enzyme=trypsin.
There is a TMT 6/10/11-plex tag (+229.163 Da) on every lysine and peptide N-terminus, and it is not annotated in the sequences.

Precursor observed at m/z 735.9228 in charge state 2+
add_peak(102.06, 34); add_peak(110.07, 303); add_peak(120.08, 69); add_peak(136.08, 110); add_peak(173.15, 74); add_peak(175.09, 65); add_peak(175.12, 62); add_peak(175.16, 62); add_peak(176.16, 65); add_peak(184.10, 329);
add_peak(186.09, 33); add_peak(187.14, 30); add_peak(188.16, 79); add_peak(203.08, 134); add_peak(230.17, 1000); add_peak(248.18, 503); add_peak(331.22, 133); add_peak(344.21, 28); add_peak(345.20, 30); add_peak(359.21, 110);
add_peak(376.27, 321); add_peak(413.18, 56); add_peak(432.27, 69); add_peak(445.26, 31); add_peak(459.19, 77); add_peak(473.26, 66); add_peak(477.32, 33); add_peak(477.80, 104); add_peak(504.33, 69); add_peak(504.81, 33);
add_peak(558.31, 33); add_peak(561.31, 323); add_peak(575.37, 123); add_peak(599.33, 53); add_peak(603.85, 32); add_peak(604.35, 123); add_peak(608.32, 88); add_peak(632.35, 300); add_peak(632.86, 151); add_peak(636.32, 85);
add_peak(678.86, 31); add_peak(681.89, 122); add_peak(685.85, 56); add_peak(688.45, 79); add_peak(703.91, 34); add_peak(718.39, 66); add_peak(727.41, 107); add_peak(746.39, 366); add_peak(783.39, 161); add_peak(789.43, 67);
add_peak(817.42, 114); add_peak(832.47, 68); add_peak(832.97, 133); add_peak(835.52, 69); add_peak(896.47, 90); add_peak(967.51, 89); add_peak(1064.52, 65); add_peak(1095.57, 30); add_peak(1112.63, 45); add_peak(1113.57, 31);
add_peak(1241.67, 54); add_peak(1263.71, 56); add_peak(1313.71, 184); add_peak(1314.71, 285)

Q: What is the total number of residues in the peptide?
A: Peptide length = 8 residues.

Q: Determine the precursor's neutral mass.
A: Computed: 1469.831 Da. Method: (m/z − 1.00728) × 2.

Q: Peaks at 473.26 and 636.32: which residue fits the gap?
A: The separation is 163.06, consistent with tyrosine (Y) at residue mass 163.06.

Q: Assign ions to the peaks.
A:
  376.27 y1
  504.33 y2
  575.37 y3
  688.45 y4
  835.52 y5
  1112.63 y7
  359.21 b1
  473.26 b2
  636.32 b3
  783.39 b4
  896.47 b5
  967.51 b6
  1095.57 b7
  331.22 a1
  445.26 a2
  608.32 a3
  727.41 precursor-NH3++
  102.06 immonium E
  120.08 immonium F
  136.08 immonium Y
  230.17 whole tag

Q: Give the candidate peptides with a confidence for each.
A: ENYFLAQK (99%)

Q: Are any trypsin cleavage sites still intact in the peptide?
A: There are none.